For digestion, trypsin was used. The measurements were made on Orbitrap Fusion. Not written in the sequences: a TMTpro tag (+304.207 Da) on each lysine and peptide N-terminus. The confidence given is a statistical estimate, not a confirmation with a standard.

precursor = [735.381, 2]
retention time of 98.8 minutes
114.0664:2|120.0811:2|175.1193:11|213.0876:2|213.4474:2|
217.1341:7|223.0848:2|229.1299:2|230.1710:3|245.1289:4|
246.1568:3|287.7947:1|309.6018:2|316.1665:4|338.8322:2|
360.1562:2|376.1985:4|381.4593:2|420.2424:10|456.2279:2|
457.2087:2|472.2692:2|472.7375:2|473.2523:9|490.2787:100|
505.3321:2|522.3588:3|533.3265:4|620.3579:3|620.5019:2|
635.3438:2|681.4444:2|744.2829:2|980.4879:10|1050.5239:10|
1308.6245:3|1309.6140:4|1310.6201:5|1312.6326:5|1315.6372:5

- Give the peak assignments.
  175.1193 = y1 +R; 246.1568 = y2 +A; 490.2787 = y4 +PF; 1050.5239 = y10; 420.2424 = b1 +D; 533.3265 = b2 +I; 620.3579 = b3 +S; 980.4879 = b7; 229.1299 = y2-NH3; 376.1985 = y3-NH3; 472.2692 = y4-H2O; 473.2523 = y4-NH3; 505.3321 = a2; 213.0876 = int(DP); 217.1341 = int(PF-CO); 245.1289 = int(PF); 316.1665 = int(PFA); 360.1562 = int(DPF); 120.0811 = immonium F

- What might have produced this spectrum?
  DISGTSDPFAR (firm)

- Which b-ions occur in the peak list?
  b1, b2, b3 and b7.

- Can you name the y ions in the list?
  y1, y2, y4 and y10.

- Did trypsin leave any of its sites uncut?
  None were missed.

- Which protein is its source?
  RasGAP-activating-like protein 1 (Rasal1, Q9Z268), residues 149 to 159.